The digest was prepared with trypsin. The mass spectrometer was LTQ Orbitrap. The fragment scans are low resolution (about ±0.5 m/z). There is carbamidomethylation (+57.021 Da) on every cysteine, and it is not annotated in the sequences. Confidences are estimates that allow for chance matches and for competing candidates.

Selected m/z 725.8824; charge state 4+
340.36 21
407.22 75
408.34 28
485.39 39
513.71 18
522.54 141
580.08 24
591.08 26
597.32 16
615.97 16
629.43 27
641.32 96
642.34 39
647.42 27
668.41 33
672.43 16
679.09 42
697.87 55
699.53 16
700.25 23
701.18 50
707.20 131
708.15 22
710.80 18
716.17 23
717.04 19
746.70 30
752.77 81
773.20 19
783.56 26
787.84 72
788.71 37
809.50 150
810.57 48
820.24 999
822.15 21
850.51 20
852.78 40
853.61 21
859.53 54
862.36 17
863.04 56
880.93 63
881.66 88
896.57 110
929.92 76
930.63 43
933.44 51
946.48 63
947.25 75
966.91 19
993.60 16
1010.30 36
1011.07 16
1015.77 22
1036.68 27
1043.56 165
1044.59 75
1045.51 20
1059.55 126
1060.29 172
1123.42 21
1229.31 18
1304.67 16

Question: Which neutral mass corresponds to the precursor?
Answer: 2899.500 Da, calculated as (m/z − 1.00728) × 4.

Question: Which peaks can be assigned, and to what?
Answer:
- 752.77: y6
- 1043.56: y8
- 522.54: y8++
- 580.08: y9++
- 679.09: y11++
- 1059.55: y18++
- 820.24: y22+++
- 896.57: y24+++
- 929.92: b18++
- 1044.59: y8 13C

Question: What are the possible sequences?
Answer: ITTKPGGKPEMGEAFVVDQYNRPLPR - 99%

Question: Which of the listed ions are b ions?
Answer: b18.